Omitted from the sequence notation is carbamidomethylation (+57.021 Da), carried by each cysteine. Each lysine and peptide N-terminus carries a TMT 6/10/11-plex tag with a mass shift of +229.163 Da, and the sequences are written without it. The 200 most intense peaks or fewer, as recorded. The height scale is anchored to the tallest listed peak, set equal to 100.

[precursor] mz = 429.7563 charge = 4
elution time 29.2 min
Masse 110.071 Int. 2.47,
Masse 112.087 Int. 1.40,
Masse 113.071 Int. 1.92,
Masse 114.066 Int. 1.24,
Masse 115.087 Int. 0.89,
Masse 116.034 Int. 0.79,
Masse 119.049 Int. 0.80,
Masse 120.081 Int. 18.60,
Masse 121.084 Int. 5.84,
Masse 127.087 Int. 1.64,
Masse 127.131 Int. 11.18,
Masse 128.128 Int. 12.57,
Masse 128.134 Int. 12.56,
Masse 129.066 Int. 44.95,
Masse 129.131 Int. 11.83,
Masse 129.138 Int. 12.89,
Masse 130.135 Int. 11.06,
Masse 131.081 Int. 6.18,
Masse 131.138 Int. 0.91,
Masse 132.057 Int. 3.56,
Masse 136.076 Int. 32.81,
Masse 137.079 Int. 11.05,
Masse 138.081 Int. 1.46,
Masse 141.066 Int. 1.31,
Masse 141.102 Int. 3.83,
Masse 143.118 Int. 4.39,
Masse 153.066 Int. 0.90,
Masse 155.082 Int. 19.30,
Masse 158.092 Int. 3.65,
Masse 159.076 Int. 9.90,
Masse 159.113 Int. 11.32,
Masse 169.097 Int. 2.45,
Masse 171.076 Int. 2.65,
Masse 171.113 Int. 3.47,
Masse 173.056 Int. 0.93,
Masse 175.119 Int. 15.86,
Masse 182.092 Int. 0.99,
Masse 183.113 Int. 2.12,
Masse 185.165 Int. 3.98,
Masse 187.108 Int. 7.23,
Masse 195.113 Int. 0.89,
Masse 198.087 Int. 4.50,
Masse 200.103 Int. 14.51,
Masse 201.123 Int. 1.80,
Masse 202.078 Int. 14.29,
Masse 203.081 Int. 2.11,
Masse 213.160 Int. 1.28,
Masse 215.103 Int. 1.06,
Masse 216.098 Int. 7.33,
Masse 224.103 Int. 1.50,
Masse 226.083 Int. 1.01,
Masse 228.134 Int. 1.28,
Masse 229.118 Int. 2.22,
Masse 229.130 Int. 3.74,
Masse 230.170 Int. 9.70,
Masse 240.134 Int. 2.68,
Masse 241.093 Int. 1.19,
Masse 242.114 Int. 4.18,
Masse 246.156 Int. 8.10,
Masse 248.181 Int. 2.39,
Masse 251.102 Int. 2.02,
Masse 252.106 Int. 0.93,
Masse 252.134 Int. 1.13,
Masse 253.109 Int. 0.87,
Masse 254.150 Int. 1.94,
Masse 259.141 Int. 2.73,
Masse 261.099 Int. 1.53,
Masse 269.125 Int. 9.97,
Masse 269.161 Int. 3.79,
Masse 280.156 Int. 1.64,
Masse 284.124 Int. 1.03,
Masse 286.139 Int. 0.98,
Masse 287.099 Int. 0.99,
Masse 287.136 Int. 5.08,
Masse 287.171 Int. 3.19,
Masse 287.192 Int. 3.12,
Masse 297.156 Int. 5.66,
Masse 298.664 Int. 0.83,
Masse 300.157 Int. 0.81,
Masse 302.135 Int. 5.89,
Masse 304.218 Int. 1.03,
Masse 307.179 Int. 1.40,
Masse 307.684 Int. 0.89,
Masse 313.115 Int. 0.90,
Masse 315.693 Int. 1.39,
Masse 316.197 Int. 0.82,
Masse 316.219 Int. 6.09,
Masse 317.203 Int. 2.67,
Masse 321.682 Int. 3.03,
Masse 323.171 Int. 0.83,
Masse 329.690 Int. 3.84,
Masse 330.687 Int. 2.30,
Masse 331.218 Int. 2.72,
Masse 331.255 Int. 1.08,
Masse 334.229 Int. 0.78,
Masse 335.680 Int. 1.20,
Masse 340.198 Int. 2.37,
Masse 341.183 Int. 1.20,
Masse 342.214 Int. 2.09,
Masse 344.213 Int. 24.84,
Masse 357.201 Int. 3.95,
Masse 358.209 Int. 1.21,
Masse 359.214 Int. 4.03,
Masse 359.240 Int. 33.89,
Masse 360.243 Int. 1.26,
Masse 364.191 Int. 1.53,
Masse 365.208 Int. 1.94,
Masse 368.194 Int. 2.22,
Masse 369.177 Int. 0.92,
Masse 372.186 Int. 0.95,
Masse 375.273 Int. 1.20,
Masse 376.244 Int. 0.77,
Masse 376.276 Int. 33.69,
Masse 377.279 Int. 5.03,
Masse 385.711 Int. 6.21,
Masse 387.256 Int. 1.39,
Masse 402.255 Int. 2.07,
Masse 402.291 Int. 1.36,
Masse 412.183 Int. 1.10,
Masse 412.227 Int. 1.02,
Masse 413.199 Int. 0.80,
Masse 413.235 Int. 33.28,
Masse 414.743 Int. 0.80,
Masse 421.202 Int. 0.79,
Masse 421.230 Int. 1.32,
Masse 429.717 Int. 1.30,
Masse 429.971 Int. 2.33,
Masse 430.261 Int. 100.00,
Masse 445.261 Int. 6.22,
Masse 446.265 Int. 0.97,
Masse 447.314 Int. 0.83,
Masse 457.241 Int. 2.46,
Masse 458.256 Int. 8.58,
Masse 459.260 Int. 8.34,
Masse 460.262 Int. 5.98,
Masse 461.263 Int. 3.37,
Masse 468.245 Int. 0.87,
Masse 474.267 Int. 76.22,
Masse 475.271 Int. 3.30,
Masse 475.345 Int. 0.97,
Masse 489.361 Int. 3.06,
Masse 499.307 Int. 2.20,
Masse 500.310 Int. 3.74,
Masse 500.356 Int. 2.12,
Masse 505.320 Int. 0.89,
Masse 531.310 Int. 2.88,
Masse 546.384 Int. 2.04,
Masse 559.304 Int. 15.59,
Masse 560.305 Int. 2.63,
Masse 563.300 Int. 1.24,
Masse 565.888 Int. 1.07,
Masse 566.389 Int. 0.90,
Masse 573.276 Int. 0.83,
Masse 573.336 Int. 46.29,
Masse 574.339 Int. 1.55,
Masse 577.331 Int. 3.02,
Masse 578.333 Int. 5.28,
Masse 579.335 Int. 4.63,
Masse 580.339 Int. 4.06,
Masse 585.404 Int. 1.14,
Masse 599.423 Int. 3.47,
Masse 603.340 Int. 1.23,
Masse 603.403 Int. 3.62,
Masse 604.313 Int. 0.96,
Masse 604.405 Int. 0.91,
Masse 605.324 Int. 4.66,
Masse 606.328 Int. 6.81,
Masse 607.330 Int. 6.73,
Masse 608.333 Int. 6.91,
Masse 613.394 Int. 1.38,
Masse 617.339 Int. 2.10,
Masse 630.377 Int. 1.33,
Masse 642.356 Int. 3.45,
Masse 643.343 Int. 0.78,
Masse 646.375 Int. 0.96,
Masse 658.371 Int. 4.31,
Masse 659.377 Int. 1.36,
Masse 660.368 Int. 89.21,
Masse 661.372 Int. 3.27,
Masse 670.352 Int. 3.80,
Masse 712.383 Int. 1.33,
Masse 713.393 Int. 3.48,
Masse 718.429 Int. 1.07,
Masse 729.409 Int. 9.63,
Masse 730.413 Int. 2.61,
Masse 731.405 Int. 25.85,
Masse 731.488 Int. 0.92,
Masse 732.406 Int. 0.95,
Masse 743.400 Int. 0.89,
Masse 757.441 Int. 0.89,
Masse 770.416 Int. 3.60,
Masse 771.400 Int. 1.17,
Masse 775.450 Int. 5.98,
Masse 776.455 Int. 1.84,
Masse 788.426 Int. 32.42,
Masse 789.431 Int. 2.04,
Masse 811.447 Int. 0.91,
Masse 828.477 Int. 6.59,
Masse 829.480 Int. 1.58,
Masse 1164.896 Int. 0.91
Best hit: SQNVAVIGDGGIK
Conf.: strong
PTMs: only the fixed ones; Error: -1.3 ppm; Cleavages seen: 12 of 12; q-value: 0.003; From protein: Inosine-5'-monophosphate dehydrogenase (guaB, A0A411DHV2); Protein positions: 332-344; Measured neutral mass: 1714.996 Da
Fragment annotation:
* 127.13 = reporter
* 128.13 = reporter
* 128.13 = reporter
* 129.13 = reporter
* 129.14 = reporter
* 130.14 = reporter
* 131.14 = reporter
* 230.17 = cleaved tag
* 317.20 = b_1
* 376.28 = y_1
* 377.28 = y_1 isotope
* 445.26 = b_2
* 446.27 = b_2 isotope
* 489.36 = y_2
* 531.31 = a_3
* 546.38 = y_3
* 559.30 = b_3
* 560.31 = b_3 isotope
* 603.40 = y_4
* 604.41 = y_4 isotope
* 630.38 = a_4
* 658.37 = b_4
* 659.38 = b_4 isotope
* 712.38 = b_5-NH3
* 718.43 = y_5
* 729.41 = b_5
* 730.41 = b_5 isotope
* 757.44 = y_6-H2O
* 775.45 = y_6
* 776.46 = y_6 isotope
* 811.45 = b_6-NH3
* 828.48 = b_6
* 829.48 = b_6 isotope

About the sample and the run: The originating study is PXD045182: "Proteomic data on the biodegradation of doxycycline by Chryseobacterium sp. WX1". Derived from Chryseobacterium sp. P567. Sample details: strain: WX1; material: cells; time: 24 h; medium: doxycycline degradation medium. The protease here was trypsin. These are HCD spectra acquired on Orbitrap Exploris 480.